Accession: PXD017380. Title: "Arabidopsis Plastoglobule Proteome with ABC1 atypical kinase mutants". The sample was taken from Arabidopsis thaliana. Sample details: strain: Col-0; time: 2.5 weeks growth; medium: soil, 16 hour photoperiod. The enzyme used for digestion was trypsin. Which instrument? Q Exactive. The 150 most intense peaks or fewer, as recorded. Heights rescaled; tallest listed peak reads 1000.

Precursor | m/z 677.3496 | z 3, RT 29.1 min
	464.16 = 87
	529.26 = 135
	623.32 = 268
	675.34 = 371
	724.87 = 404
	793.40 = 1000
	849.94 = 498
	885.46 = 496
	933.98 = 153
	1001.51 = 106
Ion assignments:
793.40 → y13^2+
849.94 → y14^2+
885.46 → y15^2+
724.87 → y12^2+
675.34 → y11^2+
933.98 → y16^2+
Candidate sequences: {"YPALHVEENFRGNVQTR": "90%"}
Modified residues: none | Molecular formula: C89H136N28O27 | Calculated mass: 2029.0130 Da | Precursor mass error: +6.9 ppm | Bond coverage: 6 of 16 | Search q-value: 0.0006 | Precursor neutral mass: 2029.027 Da | Order not fixed by the main ion series: E7-R17